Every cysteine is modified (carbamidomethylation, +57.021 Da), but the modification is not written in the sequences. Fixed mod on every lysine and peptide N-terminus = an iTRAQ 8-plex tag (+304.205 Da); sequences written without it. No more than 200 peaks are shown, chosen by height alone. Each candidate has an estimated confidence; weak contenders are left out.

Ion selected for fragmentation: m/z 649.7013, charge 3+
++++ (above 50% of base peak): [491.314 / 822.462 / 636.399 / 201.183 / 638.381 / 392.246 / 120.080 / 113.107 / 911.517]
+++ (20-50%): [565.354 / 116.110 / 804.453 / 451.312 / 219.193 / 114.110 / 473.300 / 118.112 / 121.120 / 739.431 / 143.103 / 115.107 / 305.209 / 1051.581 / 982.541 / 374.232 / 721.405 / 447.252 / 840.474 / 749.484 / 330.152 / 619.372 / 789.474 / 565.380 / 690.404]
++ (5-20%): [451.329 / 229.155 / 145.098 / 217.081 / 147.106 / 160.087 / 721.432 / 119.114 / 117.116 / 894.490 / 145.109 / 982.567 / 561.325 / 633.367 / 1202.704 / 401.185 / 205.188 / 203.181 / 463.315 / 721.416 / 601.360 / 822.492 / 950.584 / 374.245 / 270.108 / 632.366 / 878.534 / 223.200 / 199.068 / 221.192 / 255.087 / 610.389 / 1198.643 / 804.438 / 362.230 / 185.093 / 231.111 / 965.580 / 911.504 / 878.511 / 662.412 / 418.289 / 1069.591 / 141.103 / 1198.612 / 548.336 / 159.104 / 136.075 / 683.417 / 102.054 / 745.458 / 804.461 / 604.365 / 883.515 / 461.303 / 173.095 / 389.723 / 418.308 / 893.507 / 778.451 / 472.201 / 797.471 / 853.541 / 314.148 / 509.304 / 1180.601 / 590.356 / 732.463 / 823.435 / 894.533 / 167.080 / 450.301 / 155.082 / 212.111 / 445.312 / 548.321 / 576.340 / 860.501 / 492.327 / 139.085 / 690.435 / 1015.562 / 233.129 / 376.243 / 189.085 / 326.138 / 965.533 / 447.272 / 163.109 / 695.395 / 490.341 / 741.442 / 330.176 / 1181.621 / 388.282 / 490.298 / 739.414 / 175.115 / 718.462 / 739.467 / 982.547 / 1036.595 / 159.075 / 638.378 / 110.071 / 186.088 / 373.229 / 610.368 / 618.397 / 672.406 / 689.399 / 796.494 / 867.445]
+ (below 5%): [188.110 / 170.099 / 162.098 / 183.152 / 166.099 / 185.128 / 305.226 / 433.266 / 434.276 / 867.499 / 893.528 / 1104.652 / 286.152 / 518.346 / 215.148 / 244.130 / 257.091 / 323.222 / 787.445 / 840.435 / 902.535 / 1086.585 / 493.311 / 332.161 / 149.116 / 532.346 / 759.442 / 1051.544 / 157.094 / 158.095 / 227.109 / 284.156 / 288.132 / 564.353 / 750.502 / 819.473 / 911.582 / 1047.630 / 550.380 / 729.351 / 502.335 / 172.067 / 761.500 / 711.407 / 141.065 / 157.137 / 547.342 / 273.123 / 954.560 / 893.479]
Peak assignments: 491.314 b2 | 822.462 b5-H2O | 636.399 y3 | 638.381 b3 | 392.246 b1 | 113.107 reporter | 911.517 b6 | 565.354 y2 | 116.110 reporter | 451.312 y1 | 114.110 reporter | 473.300 b2-H2O | 118.112 reporter | 121.120 reporter | 739.431 b4 | 115.107 reporter | 1051.581 b8-H2O | 982.541 b7 | 840.474 b5 | 749.484 y4 | 619.372 y3-NH3 | 217.081 int(SE) | 119.114 reporter | 117.116 reporter | 463.315 a2 | 721.416 b4-H2O | 878.534 y5 | 610.389 a3 | 1069.591 b8 | 1198.612 b9 | 548.336 y2-NH3 | 102.054 immonium E | 883.515 a6 | 893.507 b6-H2O | 778.451 y12^2 | 1180.601 b9-H2O | 732.463 y4-NH3 | 860.501 y5-H2O | 1036.595 y7 | 159.075 int(AS) | 186.088 int(AN) | 185.128 int(LA) | 244.130 int(TAA) | 141.065 int(AS-H2O) | 954.560 a7
Best match: SVFTTAASELANK [0.99]
Monoisotopic mass: 1946.0934 Da; Matched intensity: 45%; From protein: E3 SUMO-protein ligase RanBP2 (Ranbp2, Q9ERU9); Residues the ladder does not order: none
Another precursor seems to contribute: AGQAIPGPPLGPILGQR (3+), giving 632.366 b4 | 683.417 y6 | 950.584 y9 | 1047.630 y10 | 1104.652 y11

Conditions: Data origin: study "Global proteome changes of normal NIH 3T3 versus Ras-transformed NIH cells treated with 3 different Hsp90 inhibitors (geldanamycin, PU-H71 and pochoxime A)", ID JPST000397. Taxon: Mus musculus. Experimental condition: material: cultured fibroblast cells; time: 24 h treatment; medium: DMEM with 10% fetal bovine serum; mixed in run: normal NIH-3T3 and Ras-transformed NIH-3T3 cells treated with vehicle (DMSO), geldanamycin, PU-H71 or pochoxime A. The sample was digested using trypsin. Instrument: TripleTOF 5600.